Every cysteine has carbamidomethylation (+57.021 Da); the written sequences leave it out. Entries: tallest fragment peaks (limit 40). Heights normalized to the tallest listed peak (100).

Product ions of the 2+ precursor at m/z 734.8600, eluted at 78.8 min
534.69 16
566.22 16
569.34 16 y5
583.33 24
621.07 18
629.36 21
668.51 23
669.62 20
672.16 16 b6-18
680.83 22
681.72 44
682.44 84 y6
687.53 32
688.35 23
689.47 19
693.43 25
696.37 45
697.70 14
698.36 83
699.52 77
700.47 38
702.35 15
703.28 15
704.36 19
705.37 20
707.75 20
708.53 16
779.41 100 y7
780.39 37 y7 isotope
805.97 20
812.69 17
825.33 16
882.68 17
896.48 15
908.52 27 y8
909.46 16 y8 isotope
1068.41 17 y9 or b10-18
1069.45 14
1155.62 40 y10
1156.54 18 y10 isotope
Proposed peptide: VDVSCEPLEGVEK(+8), 0.99
Calculated monoisotopic mass: 1467.7007 Da
Share of listed intensity explained: 33%
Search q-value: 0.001
From protein: TP53-binding protein 1 (TP53BP1, Q12888)
Measured neutral mass: 1467.705 Da

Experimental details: The sample derives from Homo sapiens. Recorded for this sample: strain: RPE-1; material: cell lysate; extract: GFP nanotrap immunoprecipitation; silac channels: GFP (light), GFP-SNX3 (medium), GFP-SNX12 (heavy). Proteins were digested with trypsin. Spectra were acquired by CID fragmentation; the instrument was LTQ Orbitrap Velos. Low-resolution MS/MS; allow 0.5 m/z on fragment masses.